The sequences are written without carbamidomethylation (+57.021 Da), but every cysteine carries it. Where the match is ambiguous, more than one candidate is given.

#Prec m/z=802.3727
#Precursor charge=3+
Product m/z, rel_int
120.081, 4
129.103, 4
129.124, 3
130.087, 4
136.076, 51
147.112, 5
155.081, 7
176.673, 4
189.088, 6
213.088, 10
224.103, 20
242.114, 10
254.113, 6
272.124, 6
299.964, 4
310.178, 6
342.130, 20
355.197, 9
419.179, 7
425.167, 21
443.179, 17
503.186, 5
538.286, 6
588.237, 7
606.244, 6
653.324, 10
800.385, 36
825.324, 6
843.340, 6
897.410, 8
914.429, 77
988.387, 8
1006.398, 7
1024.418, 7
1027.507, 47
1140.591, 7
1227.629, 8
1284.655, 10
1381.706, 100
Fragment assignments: 120.081 -> immonium F, 129.103 -> y_1-H2O, 130.087 -> y_1-NH3, 136.076 -> immonium Y, 147.112 -> y_1, 155.081 -> int(PG), 189.088 -> b_2, 213.088 -> int(PD), 224.103 -> int(PGS-H2O), 242.114 -> int(PGS), 272.124 -> b_3-H2O, 310.178 -> y_2, 342.130 -> int(EPD), 355.197 -> int(PGSL), 419.179 -> b_4, 443.179 -> int(TEPD), 538.286 -> y_4, 606.244 -> int(PDETY), 653.324 -> y_5, 800.385 -> y_6, 843.340 -> b_8-H2O, 897.410 -> y_7-NH3, 914.429 -> y_7, 1006.398 -> b_9-H2O, 1024.418 -> b_9, 1027.507 -> y_8, 1140.591 -> y_9, 1227.629 -> y_10, 1284.655 -> y_11, 1381.706 -> y_12
Peptide: TSTEPDETYPGSLLNFDDLYK 0.99
Modified residues: none | Molecular formula: C107H157N23O40 | Calculated mass: 2404.0958 Da | Explained intensity: 89% | Taxon: Trichoplusia ni | Order not shown by the fragments: T1-S2, T3-E4, P5-Y9, D18-L19

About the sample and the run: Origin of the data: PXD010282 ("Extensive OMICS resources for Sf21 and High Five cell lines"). Species in the dataset: Spodoptera frugiperda and Trichoplusia ni. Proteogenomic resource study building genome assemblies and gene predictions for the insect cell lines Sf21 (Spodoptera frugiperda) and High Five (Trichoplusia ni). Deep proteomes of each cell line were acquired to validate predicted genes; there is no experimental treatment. Enzyme used for proteolysis: trypsin. The peak lists were processed by MaxQuant, which moves fragments of known charge to their 1+ m/z.